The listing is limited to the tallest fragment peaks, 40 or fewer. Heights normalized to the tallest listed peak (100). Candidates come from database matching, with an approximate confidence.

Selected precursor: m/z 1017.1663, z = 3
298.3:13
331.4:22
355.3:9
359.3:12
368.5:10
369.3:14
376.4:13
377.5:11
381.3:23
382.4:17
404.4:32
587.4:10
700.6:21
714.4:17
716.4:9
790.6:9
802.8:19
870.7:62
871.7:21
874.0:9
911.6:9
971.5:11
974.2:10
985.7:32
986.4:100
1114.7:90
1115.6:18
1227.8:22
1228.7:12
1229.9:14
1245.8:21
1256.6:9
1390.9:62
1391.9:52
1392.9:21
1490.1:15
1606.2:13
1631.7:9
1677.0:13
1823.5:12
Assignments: 331.4 = y3; 376.4 = a1; 404.4 = b1; 587.4 = y5; 700.6 = y6; 714.4 = b10-H2O(2+) or b4-H2O; 870.7 = y8; 871.7 = y8 13C; 971.5 = y17(2+); 985.7 = y9; 1114.7 = y10; 1115.6 = y10 13C; 1227.8 = y11; 1245.8 = b8; 1390.9 = y12; 1391.9 = y12 13C; 1490.1 = y13
Call: (+304.21)-VVNDDC(+57.02)THEADVYIEN(+0.98)GIIQQVGR (probable, 95%)
Formula: C122[13C]7H205N36[15N]O46S
Theoretical neutral mass: 3048.4765 Da
Mass error: +0.2 ppm
Backbone bonds with an ion: 12 of 23
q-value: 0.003
Source protein: Dihydropyrimidinase-related protein 5 (Dpysl5, Q9JHU0)
Protein positions: 17-40
Precursor neutral mass: 3048.477 Da

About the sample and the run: The specimen is from Rattus rattus. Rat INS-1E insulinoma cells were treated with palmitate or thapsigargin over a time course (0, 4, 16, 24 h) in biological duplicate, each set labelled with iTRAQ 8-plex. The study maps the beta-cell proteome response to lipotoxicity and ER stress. Sample details: material: INS-1E insulinoma cells; strain: INS-1E. The proteins were cleaved with trypsin. The instrument was LTQ Orbitrap Velos, and the fragmentation method was CID. Expect fragment mass errors of up to 0.5 m/z.